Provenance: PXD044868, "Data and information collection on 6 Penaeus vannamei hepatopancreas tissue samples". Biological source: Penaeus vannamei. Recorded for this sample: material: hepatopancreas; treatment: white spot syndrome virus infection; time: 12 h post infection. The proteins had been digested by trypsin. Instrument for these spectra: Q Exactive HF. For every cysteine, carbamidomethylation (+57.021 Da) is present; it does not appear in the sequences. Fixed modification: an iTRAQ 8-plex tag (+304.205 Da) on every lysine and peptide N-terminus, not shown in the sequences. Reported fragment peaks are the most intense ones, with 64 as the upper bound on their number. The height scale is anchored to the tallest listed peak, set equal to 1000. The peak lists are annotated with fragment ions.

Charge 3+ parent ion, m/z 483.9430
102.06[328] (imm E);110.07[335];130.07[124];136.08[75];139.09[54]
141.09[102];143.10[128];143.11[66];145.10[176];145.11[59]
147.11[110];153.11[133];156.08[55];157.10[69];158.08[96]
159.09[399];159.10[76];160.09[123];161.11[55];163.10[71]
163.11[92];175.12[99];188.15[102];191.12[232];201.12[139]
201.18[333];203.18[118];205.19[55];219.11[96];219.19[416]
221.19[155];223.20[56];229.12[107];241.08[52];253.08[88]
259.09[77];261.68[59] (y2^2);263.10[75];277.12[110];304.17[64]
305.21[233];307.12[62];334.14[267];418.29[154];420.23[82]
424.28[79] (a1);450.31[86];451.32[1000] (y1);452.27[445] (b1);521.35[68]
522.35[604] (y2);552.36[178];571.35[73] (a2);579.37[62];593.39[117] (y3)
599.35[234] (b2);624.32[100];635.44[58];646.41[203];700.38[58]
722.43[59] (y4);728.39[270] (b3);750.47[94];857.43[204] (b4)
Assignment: FFEEAAK
Chance of being right: 99%
Other candidates: n/a
Modifications: only the fixed ones | Molecular formula: C54[13C]14H104N14[15N]2O18 | Intensity explained: 35% | Backbone bonds with an ion: 6 of 6 | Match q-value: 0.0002 | Measured neutral mass: 1448.807 Da